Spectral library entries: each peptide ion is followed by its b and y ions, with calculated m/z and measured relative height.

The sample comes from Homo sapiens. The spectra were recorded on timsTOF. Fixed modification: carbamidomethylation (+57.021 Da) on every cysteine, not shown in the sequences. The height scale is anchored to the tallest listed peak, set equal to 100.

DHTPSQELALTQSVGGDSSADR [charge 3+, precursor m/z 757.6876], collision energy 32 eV
1292.608;11 <y13>
1193.580;17 <b11>
1179.524;17 <y12>
1092.532;43 <b10>
1078.514;24 <y21++>
1078.476;23 <y11>
979.448;15 <b9>
959.461;31 <y19++>
950.417;22 <y10>
908.411;31 <b8>
863.385;30 <y9>
795.327;21 <b7>
764.317;100 <y8>
754.373;25 <b14++>
707.295;28 <y7>
704.839;37 <b13++>
666.284;14 <b6>
661.323;45 <b12++>
650.274;43 <y6>
646.807;31 <y13++>
597.293;48 <b11++>
590.265;35 <y12++>
546.770;46 <b10++>
538.226;26 <b5>
535.247;19 <y5>
490.228;48 <b9++>
448.215;33 <y4>
432.196;39 <y9++>
398.167;32 <b7++>

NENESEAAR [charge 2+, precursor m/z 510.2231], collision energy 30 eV
905.396;8 <y8>
776.353;76 <y7>
662.310;100 <y6>
533.268;68 <y5>
446.236;42 <y4>

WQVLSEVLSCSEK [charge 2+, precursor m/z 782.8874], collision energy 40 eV
1250.630;27 <y11>
1151.561;81 <y10>
1038.477;43 <y9>
955.525;49 <b8>
951.445;56 <y8>
822.403;79 <y7>
743.372;49 <b6>
610.250;36 <y5>
527.298;39 <b4>
414.214;30 <b3>
363.187;100 <y3>
315.145;56 <b2>

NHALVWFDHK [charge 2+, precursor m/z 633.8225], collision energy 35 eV
1015.536;34 <y8>
983.473;49 <b8>
944.499;37 <y7>
831.415;62 <y6>
732.346;60 <y5>
546.267;38 <y4>
535.299;65 <b5>
436.230;58 <b4>
399.199;70 <y3>
323.146;70 <b3>
284.172;89 <y2>
252.109;100 <b2>

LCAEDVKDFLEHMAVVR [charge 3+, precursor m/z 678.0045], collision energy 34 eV
1320.614;11 <b11>
1216.614;38 <y10>
1101.587;45 <y9>
959.961;63 <y16++>
954.519;51 <y8>
931.419;21 <b8>
879.946;60 <y15++>
844.427;57 <y14++>
841.435;42 <y7>
779.906;38 <y13++>
722.392;80 <y12++>
712.392;50 <y6>
672.858;100 <y11++>
608.811;73 <y10++>
589.229;50 <b5>
575.333;37 <y5>
551.297;75 <y9++>
477.763;75 <y8++>
444.293;67 <y4>
421.221;9 <y7++>
356.700;50 <y6++>
345.159;55 <b3>

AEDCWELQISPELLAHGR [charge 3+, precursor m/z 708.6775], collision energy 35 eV
1220.675;40 <y11>
1092.616;17 <y10>
1032.409;26 <b8>
979.532;19 <y9>
892.500;44 <y8>
824.944;40 <y14++>
795.447;52 <y7>
791.266;34 <b6>
667.383;67 <y12++>
666.405;25 <y6>
610.841;44 <y11++>
546.812;65 <y10++>
476.145;24 <b4>
446.754;100 <y8++>
440.236;56 <y4>

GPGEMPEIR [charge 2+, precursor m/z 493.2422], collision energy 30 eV
928.456;53 <y8>
831.403;100 <y7>
774.381;34 <y6>
698.281;24 <b7>
645.339;44 <y5>
514.298;97 <y4>
472.186;39 <b5>
417.246;41 <y3>
341.146;24 <b4>
288.203;67 <y2>

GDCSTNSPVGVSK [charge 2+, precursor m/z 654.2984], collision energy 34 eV
975.511;67 <y10>
888.479;53 <y9>
787.431;50 <y8>
722.241;32 <b7>
586.356;100 <y6>
390.235;78 <y4>
333.213;82 <y3>

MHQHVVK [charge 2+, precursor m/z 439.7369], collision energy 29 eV
747.426;63 <y6>
732.361;27 <b6>
633.293;44 <b5>
610.367;68 <y5>
534.224;48 <b4>
482.309;100 <y4>
397.165;82 <b3>
269.107;91 <b2>
246.181;79 <y2>